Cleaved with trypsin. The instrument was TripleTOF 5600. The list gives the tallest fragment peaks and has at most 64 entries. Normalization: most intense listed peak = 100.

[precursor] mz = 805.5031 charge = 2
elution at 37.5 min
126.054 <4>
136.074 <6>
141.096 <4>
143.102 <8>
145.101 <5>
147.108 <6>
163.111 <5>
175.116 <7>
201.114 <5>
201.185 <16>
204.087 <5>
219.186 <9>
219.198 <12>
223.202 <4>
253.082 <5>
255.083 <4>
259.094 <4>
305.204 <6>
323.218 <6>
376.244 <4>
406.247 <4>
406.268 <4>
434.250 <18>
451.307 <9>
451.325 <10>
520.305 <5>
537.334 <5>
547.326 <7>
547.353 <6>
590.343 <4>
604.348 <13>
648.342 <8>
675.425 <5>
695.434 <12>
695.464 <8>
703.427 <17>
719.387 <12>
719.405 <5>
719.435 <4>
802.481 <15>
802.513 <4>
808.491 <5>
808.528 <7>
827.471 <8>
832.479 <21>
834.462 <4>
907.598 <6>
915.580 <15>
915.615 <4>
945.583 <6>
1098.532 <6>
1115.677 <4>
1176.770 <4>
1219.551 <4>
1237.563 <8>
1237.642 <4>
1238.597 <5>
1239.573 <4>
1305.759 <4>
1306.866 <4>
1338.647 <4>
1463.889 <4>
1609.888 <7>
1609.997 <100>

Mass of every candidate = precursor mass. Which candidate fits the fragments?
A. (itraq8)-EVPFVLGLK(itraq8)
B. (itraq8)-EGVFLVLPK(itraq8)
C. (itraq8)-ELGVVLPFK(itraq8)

(itraq8)-ELGVVLPFK(itraq8), labeled C. Matched b and y ions by option: 3 for A, 4 for B and 9 for C.

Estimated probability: 99%
Peak assignments: a1 at 406.27, b1 at 434.25, y1 at 451.33, y3 at 695.43, b4 at 703.43, b5 at 802.51, y4 at 808.53, y5 at 907.60, b6 at 915.58, y8 at 1176.77